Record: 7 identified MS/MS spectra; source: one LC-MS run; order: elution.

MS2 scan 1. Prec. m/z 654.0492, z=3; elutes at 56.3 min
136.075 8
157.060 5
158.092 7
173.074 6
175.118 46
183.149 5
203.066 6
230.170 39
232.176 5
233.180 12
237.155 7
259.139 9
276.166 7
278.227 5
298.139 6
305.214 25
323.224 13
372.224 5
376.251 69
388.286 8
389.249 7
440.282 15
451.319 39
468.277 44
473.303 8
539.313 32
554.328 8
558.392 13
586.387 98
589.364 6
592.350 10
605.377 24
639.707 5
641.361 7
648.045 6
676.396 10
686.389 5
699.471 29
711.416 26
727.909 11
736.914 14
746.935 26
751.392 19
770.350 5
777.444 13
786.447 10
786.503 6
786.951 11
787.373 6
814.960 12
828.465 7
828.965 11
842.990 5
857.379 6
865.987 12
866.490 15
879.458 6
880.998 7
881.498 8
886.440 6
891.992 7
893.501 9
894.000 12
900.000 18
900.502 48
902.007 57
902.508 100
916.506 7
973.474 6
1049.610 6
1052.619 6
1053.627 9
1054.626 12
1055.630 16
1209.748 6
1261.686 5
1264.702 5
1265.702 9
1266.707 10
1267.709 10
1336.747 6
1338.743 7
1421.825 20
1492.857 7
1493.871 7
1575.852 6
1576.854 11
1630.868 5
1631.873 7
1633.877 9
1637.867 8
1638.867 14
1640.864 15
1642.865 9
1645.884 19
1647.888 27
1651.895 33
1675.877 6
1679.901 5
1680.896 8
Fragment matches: 175.12 y1 +R | 276.17 y2 +T | 389.25 y3 +L | 589.36 y5 +TV | 676.40 y6 +S | 777.44 y7 +T | 1209.75 y8 +K[TMTpro] | 605.38 y8++ | 1421.83 y10 +PD | 711.42 y10++ | 1492.86 y11 +A | 746.94 y11++ | 468.28 b1 +[TMTpro]-Y | 539.31 b2 +A | 751.39 b4 +PD | 592.35 b5++ +K[TMTpro] | 686.39 b7++ +TS | 736.91 b8++ +T | 786.45 b9++ +V | 842.99 b10++ +L | 158.09 y1-NH3 | 259.14 y2-NH3 | 372.22 y3-NH3 | 1267.71 b6-NH3 | 727.91 b8-H2O++ | 440.28 a1 | 648.05 parent-H2O+++ | 136.08 immonium Y | 305.21 whole tag | 786.95 b9++ iso1 | 1493.87 y11 iso1
Top hit: [TMTpro]-YAPDK[TMTpro]TSTVLTR (prob. 99%)

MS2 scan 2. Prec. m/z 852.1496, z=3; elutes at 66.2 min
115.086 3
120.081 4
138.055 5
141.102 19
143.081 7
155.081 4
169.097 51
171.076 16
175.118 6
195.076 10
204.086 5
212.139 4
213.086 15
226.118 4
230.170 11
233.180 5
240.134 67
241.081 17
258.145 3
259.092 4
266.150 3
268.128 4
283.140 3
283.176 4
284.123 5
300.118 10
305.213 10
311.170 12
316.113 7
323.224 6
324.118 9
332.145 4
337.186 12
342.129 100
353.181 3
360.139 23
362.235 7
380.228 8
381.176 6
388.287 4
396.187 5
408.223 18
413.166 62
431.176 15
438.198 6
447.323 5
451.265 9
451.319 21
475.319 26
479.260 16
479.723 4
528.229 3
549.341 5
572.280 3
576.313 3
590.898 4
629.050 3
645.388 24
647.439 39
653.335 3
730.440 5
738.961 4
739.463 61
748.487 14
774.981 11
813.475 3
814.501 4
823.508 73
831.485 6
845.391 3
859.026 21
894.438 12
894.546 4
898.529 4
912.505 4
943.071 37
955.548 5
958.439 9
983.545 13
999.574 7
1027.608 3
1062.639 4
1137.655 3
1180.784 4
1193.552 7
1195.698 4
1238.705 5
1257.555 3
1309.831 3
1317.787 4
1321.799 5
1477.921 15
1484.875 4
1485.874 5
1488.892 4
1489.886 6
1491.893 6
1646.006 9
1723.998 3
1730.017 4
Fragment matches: 451.32 y1 +K[TMTpro] | 647.44 y3 +PV | 748.49 y4 +T | 1180.78 y5 +K[TMTpro] | 590.90 y5++ | 1309.83 y6 +E | 1477.92 y8 +PA | 739.46 y8++ | 774.98 y9++ +A | 1646.01 y10 +P | 823.51 y10++ | 859.03 y11++ +A | 894.55 y12++ +A | 943.07 y13++ +P | 1062.64 y16++ +PAA | 259.09 b2 +[Acetyl]-SE | 360.14 b3 +T | 431.18 b4 +A | 528.23 b5 +P | 814.50 y10-H2O++ | 241.08 b2-H2O | 342.13 b3-H2O | 413.17 b4-H2O | 332.15 a3 | 115.09 int AA-CO | 141.10 int AP-CO | 143.08 int AA | 169.10 int AP | 240.13 int APA | 266.15 int PAP | 311.17 int APAA | 337.19 int PAAP | 408.22 int PAAPA | 479.26 int PAAPAA | 730.44 int PAEK[TMTpro] | 831.49 int PAEK[TMTpro]T | 898.53 int PAPAEK[TMTpro] | 305.21 whole tag
Top hit: [Acetyl]-SETAPAAPAAPAPAEK[TMTpro]TPVK[TMTpro] (prob. 99%)

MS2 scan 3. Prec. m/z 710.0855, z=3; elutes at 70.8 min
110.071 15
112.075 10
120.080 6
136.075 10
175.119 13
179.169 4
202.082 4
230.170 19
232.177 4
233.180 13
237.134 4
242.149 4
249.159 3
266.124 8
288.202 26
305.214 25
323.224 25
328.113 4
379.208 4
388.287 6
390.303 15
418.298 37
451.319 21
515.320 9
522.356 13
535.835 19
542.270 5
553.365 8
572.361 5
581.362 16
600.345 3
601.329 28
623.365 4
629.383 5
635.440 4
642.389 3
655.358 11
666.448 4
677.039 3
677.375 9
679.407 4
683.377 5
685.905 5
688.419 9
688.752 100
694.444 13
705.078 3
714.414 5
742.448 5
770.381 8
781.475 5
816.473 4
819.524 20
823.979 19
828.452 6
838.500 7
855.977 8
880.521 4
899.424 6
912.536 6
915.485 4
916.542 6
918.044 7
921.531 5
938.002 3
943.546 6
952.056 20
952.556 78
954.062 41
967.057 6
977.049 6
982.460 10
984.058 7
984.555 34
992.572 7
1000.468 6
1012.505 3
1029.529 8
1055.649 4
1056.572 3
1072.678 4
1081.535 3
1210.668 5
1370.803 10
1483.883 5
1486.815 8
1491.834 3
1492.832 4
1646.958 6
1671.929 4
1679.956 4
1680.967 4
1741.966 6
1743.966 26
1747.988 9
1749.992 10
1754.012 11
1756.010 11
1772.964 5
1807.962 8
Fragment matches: 451.32 y1 +K[TMTpro] | 522.36 y2 +A | 635.44 y3 +L | 819.52 y5 +PS | 1072.68 y7 +PR | 572.36 y8++ +A | 855.98 y13++ | 418.30 b1 +[TMTpro]-I | 581.36 b2 +Y | 694.44 b3 +I | 781.48 b4 +S | 838.50 b5 +G | 1056.57 b7 +M[Oxidation]A | 1055.65 y7-NH3 | 1370.80 y11-CH4SO | 1483.88 y12-CH4SO | 1646.96 y13-CH4SO | 823.98 y13-CH4SO++ | 921.53 b6-CH4SO | 992.57 b7-CH4SO | 390.30 a1 | 553.37 a2 | 666.45 a3 | 688.75 parent-CH4SO+++ | 136.08 immonium Y | 305.21 whole tag
Top hit: [TMTpro]-IYISGM[Oxidation]APRPSLAK[TMTpro] (prob. 99%)

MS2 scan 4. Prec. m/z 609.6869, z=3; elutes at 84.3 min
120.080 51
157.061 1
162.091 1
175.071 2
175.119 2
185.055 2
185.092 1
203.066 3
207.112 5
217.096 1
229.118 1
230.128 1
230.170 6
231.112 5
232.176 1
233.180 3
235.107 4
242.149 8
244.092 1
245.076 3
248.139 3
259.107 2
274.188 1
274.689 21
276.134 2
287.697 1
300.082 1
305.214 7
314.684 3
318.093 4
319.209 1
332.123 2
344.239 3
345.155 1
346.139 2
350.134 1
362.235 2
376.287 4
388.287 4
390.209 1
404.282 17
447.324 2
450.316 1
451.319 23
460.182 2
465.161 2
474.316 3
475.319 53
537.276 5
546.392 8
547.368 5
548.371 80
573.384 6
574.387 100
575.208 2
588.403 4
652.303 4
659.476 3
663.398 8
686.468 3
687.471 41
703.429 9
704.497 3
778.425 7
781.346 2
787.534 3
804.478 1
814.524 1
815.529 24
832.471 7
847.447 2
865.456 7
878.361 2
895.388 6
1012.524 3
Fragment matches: 451.32 y1 +K[TMTpro] | 548.37 y2 +P | 274.69 y2++ | 663.40 y3 +D | 778.43 y4 +D | 865.46 y5 +S | 1012.52 y6 +F | 404.28 b1 +[TMTpro]-V | 475.32 b2 +A | 574.39 b3 +V | 687.47 b4 +I | 815.53 b5 +Q | 847.45 y5-H2O | 376.29 a1 | 447.32 a2 | 546.39 a3 | 659.48 a4 | 787.53 a5 | 175.07 int SD-CO | 185.06 int SD-H2O | 203.07 int SD | 207.11 int FS-CO | 217.10 int FS-H2O | 235.11 int FS | 242.15 int IQ | 248.14 int QF-CO | 276.13 int QF | 300.08 int SDD-H2O | 318.09 int SDD | 332.12 int FSD-H2O | 350.13 int FSD | 465.16 int FSDD | 120.08 immonium F | 305.21 whole tag
Top hit: [TMTpro]-VAVIQFSDDPK[TMTpro] (prob. 99%)

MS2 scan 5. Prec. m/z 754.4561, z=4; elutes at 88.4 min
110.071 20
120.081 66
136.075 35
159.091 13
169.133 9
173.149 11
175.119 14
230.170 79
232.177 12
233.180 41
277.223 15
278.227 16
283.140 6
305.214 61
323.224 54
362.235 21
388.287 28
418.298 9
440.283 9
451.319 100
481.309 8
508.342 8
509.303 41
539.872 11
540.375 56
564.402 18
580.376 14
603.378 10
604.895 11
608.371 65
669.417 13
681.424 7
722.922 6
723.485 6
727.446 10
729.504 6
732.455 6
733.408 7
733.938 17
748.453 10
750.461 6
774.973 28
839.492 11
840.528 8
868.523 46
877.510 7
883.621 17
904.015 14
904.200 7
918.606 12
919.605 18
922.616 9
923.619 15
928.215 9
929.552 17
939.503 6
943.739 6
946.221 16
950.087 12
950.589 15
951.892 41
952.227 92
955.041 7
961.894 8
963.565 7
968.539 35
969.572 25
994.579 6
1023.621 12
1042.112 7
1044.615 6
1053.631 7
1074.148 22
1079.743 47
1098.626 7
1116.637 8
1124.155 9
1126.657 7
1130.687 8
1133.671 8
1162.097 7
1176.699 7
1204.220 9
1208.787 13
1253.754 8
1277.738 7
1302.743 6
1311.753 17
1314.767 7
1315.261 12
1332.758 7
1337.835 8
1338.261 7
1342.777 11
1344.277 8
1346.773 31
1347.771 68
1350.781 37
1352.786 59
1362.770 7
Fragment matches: 451.32 y1 +K[TMTpro] | 883.62 y2 +K[TMTpro] | 1079.74 y4 +PV | 540.38 y4++ | 1208.79 y5 +E | 604.90 y5++ | 1337.84 y6 +E | 669.42 y6++ | 733.94 y7++ +E | 950.09 y8++ +K[TMTpro] | 1023.62 y9++ +F | 1074.15 y10++ +T | 1130.69 y11++ +I | 1204.22 y12++ +F | 1253.75 y13++ +V | 362.24 b1 +[TMTpro]-G | 509.30 b2 +F | 608.37 b3 +V | 868.52 b5 +FI | 969.57 b6 +T | 1116.64 b7 +F | 774.97 b8++ +K[TMTpro] | 839.49 b9++ +E | 904.02 b10++ +E | 968.54 b11++ +E | 1098.63 b7-H2O | 481.31 a2 | 580.38 a3 | 840.53 a5 | 681.42 int TFK[TMTpro] | 120.08 immonium F | 305.21 whole tag | 950.59 y8++ iso1
Top hit: [TMTpro]-GFVFITFK[TMTpro]EEEPVK[TMTpro]K[TMTpro] (prob. 99%)

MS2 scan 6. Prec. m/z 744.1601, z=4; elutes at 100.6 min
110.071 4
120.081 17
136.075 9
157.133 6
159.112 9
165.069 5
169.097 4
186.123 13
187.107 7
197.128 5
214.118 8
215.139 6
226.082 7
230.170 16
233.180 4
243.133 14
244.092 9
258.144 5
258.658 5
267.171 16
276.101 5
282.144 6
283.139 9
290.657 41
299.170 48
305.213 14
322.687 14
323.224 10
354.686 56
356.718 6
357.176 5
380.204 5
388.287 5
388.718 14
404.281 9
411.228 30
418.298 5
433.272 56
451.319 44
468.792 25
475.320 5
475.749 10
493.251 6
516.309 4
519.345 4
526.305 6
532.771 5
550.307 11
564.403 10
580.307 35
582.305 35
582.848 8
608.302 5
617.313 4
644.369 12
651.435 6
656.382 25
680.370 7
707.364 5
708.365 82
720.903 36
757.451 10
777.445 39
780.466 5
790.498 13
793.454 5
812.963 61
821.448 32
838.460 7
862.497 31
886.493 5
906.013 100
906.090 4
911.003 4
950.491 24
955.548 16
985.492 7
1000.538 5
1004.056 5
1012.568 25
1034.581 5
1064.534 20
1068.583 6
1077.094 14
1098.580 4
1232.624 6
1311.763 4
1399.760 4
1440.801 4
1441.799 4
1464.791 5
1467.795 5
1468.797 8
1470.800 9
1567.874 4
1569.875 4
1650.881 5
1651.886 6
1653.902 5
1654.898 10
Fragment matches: 451.32 y1 +K[TMTpro] | 564.40 y2 +I | 651.44 y3 +S | 468.79 y5++ +RE | 526.31 y6++ +D | 582.85 y7++ +L | 1311.76 y8 +F | 656.38 y8++ | 1440.80 y9 +E | 720.90 y9++ | 777.45 y10++ +L | 812.96 y11++ +A | 862.50 y12++ +V | 906.01 y13++ +S | 955.55 y14++ +V | 1012.57 y15++ +N | 1077.09 y16++ +E | 433.27 b1 +[TMTpro]-Q | 580.31 b2 +M[Oxidation] | 708.37 b3 +Q | 821.45 b4 +L | 950.49 b5 +E | 1064.53 b6 +N | 1034.58 y6-NH3 | 1004.06 y15-NH3++ | 1068.58 y16-NH3++ | 516.31 b2-CH4SO | 644.37 b3-CH4SO | 757.45 b4-CH4SO | 886.49 b5-CH4SO | 1000.54 b6-CH4SO | 1232.62 b8-H2O | 680.37 a3 | 793.45 a4 | 159.11 int VS-CO | 169.10 int VS-H2O | 186.12 int NV-CO | 187.11 int VS | 214.12 int NV | 215.14 int LE-CO | 226.08 int EN-H2O | 243.13 int LE | 244.09 int EN | 258.14 int SVA | 276.10 int M[Oxidation]Q | 357.18 int LEN | 120.08 immonium F | 305.21 whole tag | 1441.80 y9 iso1
Top hit: [TMTpro]-QM[Oxidation]QLENVSVALEFLDRESIK[TMTpro] (prob. 99%)

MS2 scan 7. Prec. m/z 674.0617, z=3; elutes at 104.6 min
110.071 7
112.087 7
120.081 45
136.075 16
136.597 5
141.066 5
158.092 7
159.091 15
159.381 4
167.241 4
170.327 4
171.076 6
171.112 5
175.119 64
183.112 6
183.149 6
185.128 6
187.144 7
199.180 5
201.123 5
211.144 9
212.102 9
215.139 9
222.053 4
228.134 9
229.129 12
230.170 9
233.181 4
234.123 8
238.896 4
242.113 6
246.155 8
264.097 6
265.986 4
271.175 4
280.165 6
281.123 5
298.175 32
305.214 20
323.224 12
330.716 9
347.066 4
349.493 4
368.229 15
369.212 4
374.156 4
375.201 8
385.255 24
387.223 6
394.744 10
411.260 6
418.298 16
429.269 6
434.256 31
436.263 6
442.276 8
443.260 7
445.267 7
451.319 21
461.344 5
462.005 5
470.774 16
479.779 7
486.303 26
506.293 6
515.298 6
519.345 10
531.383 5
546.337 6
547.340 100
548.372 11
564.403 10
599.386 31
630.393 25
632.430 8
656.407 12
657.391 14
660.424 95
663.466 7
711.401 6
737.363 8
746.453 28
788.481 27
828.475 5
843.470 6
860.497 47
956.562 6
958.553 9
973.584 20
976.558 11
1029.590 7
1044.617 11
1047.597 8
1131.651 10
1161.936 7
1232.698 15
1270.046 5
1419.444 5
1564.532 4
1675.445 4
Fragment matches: 175.12 y1 +R | 385.26 y3 +PL | 486.30 y4 +T | 599.39 y5 +L | 746.45 y6 +F | 860.50 y7 +N | 973.58 y8 +L | 1044.62 y9 +A | 1131.65 y10 +S | 1232.70 y11 +T | 434.26 b1 +[TMTpro]-E | 547.34 b2 +L | 660.42 b3 +I | 788.48 b4 +Q | 976.56 b6 +TS | 1047.60 b7 +A | 158.09 y1-NH3 | 271.18 y2-NH3 | 368.23 y3-NH3 | 843.47 y7-NH3 | 956.56 y8-NH3 | 958.55 b6-H2O | 1029.59 b7-H2O | 519.35 a2 | 632.43 a3 | 183.15 int PL-CO | 185.13 int AL | 187.14 int LT-CO | 211.14 int PL | 215.14 int LT | 228.13 int LN | 375.20 int LNF | 112.09 immonium R-NH3 | 120.08 immonium F | 305.21 whole tag
Top hit: [TMTpro]-ELIQTSALNFLTPLR (prob. 99%)

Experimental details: Organism of origin: Homo sapiens. Digestion was done with trypsin. Fragmentation: HCD; instrument: Orbitrap Exploris 480.